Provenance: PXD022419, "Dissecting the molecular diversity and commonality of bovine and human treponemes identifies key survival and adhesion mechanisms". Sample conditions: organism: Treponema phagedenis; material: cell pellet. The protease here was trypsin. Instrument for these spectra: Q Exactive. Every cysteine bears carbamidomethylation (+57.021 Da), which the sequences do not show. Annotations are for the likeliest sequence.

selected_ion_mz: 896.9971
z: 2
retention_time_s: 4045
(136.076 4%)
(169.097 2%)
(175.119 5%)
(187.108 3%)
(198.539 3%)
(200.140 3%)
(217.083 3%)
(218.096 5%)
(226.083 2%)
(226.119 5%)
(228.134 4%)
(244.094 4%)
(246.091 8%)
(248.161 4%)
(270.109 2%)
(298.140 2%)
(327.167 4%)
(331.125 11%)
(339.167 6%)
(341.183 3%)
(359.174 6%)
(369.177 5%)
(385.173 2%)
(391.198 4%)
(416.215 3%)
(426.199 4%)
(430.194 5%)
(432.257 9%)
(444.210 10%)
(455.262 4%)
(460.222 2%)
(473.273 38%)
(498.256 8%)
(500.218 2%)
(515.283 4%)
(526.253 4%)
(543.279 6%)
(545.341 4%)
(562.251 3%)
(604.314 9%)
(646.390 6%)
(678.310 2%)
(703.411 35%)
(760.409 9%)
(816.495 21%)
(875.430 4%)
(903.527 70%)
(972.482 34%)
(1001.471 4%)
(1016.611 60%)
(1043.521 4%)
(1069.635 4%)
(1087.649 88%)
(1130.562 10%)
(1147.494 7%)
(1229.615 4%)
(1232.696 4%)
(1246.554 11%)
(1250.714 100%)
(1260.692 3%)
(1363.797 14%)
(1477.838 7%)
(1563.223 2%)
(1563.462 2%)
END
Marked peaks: y1 +R 175.12; y4 +GVT 432.26; y5 +I 545.34; y6 +T 646.39; y7 +G 703.41; y8 +L 816.50; y9 +S 903.53; y10 +L 1016.61; y11 +A 1087.65; y12 +Y 1250.71; y13 +L 1363.80; y14 +N 1477.84; b2 +VS 187.11; b4 +EN 430.19; b5 +L 543.28; y11-H2O 1069.64; y12-H2O 1232.70; b2-H2O 169.10; b3-H2O 298.14; b5-NH3 526.25; a5 515.28; internal NL-CO 200.14; internal SE 217.08; internal EN-H2O 226.08; internal NL 228.13; internal EN 244.09; internal SEN 331.13; internal NLY 391.20; internal SENL 444.21; imm. Y 136.08
ID: VSENLYALSLGTIGVTR
Confidence: 0.99
Also possible: -
Theoretical neutral mass: 1791.9731 Da
Mass error: +3.7 ppm
Intensity explained: 69%
Cleavages seen: 13 of 16
Protein: META domain-containing protein (FUT82_14240, A0A0B7GWS9)
Neutral mass: 1791.980 Da
Residues whose order the peaks leave open: V1-S2, G14-T16
Further peaks fit a co-eluting peptide: NMITGAAQMDGGVLVVSAPDGVMPQTK (3+), giving b2 246.09; y2 248.16; b3 359.17; b4 460.22; y4 473.27; y5 604.31; y7 760.41; y8 875.43; y9 972.48; y10 1043.52; b12 1147.49; y12 1229.62; b13 1246.55